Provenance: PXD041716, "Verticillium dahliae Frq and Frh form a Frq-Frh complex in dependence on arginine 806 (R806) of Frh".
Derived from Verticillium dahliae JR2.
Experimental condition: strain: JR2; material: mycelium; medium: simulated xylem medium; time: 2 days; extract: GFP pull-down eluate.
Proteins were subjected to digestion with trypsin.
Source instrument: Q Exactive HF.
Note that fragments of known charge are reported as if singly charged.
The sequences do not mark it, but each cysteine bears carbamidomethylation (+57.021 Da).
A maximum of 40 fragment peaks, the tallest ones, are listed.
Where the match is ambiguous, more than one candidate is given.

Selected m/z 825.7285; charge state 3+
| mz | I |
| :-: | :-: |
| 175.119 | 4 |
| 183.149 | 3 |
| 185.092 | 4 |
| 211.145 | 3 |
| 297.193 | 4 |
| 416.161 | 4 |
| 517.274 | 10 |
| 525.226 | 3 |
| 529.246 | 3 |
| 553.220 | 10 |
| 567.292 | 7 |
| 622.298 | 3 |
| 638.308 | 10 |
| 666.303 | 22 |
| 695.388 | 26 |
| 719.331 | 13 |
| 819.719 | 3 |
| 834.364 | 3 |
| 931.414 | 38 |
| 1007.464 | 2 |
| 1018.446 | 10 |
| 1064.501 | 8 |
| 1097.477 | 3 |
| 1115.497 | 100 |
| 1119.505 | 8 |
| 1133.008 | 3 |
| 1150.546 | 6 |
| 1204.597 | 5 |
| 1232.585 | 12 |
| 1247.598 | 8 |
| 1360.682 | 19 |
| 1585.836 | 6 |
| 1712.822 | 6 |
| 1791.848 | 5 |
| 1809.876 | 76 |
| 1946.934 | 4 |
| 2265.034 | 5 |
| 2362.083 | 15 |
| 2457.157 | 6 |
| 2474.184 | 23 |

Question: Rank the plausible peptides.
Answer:
1) LPSCAHPPFGPAKPSPDSDVNER (prob. 99%)

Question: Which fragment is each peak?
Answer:
m/z 1115.497: y10
m/z 1809.876: y17
m/z 931.414: y8
m/z 666.303: b6
m/z 1360.682: b13
m/z 2362.083: y22
m/z 719.331: y6
m/z 1232.585: b12
m/z 517.274: y4
m/z 638.308: a6
m/z 553.220: internal PSCAH
m/z 1018.446: y9
m/z 1064.501: b10
m/z 567.292: internal PPFGPA
m/z 1712.822: y16
m/z 2265.034: y21
m/z 1204.597: a12
m/z 1791.848: y17-H2O
m/z 185.092: internal PS
m/z 416.161: internal PSCA
m/z 1946.934: y18
m/z 297.193: internal PAK
m/z 175.119: y1
m/z 622.298: y11²⁺
m/z 183.149: a2
m/z 1097.477: y10-H2O
m/z 211.145: b2
m/z 1133.008: y21²⁺
m/z 834.364: y7
m/z 529.246: b5
m/z 819.719: precursor-H2O³⁺
m/z 1007.464: b9

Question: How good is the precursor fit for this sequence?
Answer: Calc. m/z 825.7289, error -0.5 ppm.

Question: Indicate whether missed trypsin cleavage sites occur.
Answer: There are none.

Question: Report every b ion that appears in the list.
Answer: b2, b5, b6, b9, b10, b12 and b13.